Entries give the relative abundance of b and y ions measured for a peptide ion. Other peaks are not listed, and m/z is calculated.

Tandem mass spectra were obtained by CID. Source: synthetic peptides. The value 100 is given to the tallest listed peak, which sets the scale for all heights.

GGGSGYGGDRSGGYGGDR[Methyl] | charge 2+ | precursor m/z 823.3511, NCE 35
316.125 1 b5
361.183 1 y3
418.204 4 y4
432.683 3 b10^2+
469.726 100 y9^2+
479.188 3 b6
527.239 2 y10^2+
533.221 1 b13^2+
555.750 3 y11^2+
581.268 5 y5
584.260 6 y12^2+
593.231 1 b8
614.753 1 b14^2+
638.289 6 y6
665.792 5 y13^2+
671.774 5 b16^2+
694.303 10 y14^2+
695.311 14 y7
708.258 14 b9
729.287 5 b17^2+
737.819 8 y15^2+
766.330 19 y16^2+
782.343 24 y8
864.359 14 b10
938.444 15 y9
951.391 5 b11
1008.413 4 b12
1065.434 5 b13
1228.498 7 b14
1285.519 5 b15
1342.541 3 b16
1457.568 72 b17
1474.631 4 y15

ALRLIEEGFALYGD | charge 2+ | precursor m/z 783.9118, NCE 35
341.230 5 b3
354.130 38 y3
454.314 3 b4
467.214 14 y4
515.290 2 b9^2+
538.251 14 y5
550.809 25 b10^2+
567.398 27 b5
607.351 47 b11^2+
685.319 7 y6
688.882 96 b12^2+
691.851 2 y12^2+
696.440 22 b6
717.393 30 b13^2+
742.341 13 y7
748.393 3 y13^2+
825.483 20 b7
871.383 13 y8
882.504 6 b8
1000.426 20 y9
1029.573 33 b9
1100.610 43 b10
1113.510 2 y10
1213.694 100 b11
1226.594 4 y11
1376.757 2 b12

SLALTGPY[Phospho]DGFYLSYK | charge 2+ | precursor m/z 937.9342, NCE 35
272.160 2 b3
310.176 2 y2
385.245 4 b4
397.208 9 y3
486.292 10 b5
510.292 6 y4
543.314 4 b6
666.781 6 y10^2+
673.356 10 y5
695.292 11 y11^2+
745.816 26 y12^2+
802.358 36 y13^2+
820.424 2 y6
837.876 21 y14^2+
877.445 7 y7
883.396 1 b8
992.472 3 y8
998.423 3 b9
1202.513 3 b11
1235.502 1 y9
1332.555 40 y10
1365.576 4 b12
1389.576 100 y11
1478.660 6 b13
1490.624 32 y12
1565.692 2 b14
1603.708 1 y13
1728.756 1 b15

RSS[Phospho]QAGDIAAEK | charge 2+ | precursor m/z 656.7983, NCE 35
244.140 18 b2
276.155 11 y2
347.193 21 y3
411.139 3 b3
418.230 25 y4
448.187 4 b8^2+
483.706 7 b9^2+
519.224 4 b10^2+
531.314 100 y5
539.197 6 b4
583.746 4 b11^2+
610.234 19 b5
646.341 3 y6
667.256 6 b6
703.362 20 y7
774.399 20 y8
782.283 69 b7
895.367 14 b8
902.458 24 y9
966.404 23 b9
1037.441 18 b10
1069.456 30 y10
1156.488 2 y11
1166.484 22 b11

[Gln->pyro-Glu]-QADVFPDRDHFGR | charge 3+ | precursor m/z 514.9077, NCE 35
258.638 2 y4^2+
298.103 3 b3
379.209 3 y3
394.202 9 y6^2+
397.172 17 b4
451.715 2 y7^2+
500.241 100 y8^2+
544.240 4 b5
573.776 76 y9^2+
582.757 2 b10^2+
623.310 4 y10^2+
631.295 2 y5
680.823 2 y11^2+

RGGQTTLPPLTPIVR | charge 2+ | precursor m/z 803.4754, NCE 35
484.324 6 y4
500.258 1 b5
561.817 2 b11^2+
585.372 2 y5
601.305 7 b6
610.343 2 b12^2+
696.914 2 y13^2+
698.456 2 y6
714.389 26 b7
795.509 100 y7
892.561 31 y8
1005.646 7 y9
1021.579 8 b10
1106.693 6 y10
1122.627 22 b11
1207.741 2 y11
1332.763 3 b13
1392.821 2 y13
1431.832 13 b14
1449.842 6 y14

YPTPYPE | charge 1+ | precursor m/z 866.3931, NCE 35
245.113 32 y2
261.123 9 b2
362.171 17 b3
408.177 20 y3
459.224 15 b4
505.229 100 y4
606.277 44 y5
622.287 100 b5
703.330 17 y6
719.340 4 b6

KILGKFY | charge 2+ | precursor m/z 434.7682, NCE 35
182.081 16 y1
242.186 10 b2
329.150 29 y2
344.231 11 b6^2+
355.270 8 b3
370.721 1 y6^2+
412.292 16 b4
457.245 4 y3
514.266 22 y4
540.387 27 b5
627.350 100 y5
687.455 12 b6
740.434 73 y6

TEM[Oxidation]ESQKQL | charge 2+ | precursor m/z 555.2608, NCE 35
231.098 4 b2
258.661 1 y4^2+
260.160 12 y2
378.133 6 b3
388.255 12 y3
440.216 22 y7^2+
489.713 100 b8^2+
507.176 16 b4
516.314 21 y4
594.208 3 b5
603.346 13 y5
722.266 20 b6
732.389 15 y6
850.361 32 b7
879.424 27 y7
978.420 7 b8

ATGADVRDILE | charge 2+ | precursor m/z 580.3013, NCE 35
173.092 4 b2
230.114 2 b3
261.145 43 y2
301.151 8 b4
372.716 1 y6^2+
374.229 2 y3
393.691 2 b8^2+
416.178 12 b5
430.230 2 y7^2+
450.233 25 b9^2+
465.748 5 y8^2+
489.255 9 y4
494.259 20 y9^2+
506.775 100 b10^2+
515.246 19 b6
544.783 32 y10^2+
645.357 34 y5
671.347 22 b7
744.425 32 y6
786.374 10 b8
859.452 31 y7
899.458 100 b9
930.489 6 y8
987.511 38 y9
1012.542 79 b10

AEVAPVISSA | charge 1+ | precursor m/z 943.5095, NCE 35
300.155 2 b3
371.193 6 b4
377.203 3 y4
468.245 6 b5
567.314 29 b6
573.324 100 y6
644.361 32 y7
680.398 99 b7
743.430 12 y8
767.430 52 b8
854.462 47 b9

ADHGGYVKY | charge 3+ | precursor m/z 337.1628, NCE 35
182.081 10 y1
187.071 2 b2
205.126 18 y3^2+
219.590 1 b5^2+
286.658 100 y4^2+
301.122 10 b6^2+
310.176 23 y2
324.130 2 b3
381.152 2 b4
409.245 50 y3
412.208 10 y7^2+
414.704 4 b8^2+
438.173 6 b5
469.722 96 y8^2+
572.308 4 y4
601.237 10 b6
629.329 3 y5
686.351 1 y6
700.305 4 b7

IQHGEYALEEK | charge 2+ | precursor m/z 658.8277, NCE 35
242.150 4 b2
276.155 4 y2
379.209 8 b3
405.198 2 y3
518.282 2 y4
538.256 100 y9^2+
565.273 7 b5
589.319 3 y5
602.286 6 y10^2+
728.336 2 b6
752.383 6 y6
799.373 3 b7
881.425 4 y7
912.457 4 b8
938.447 27 y8
1041.500 9 b9
1075.505 37 y9
1170.543 3 b10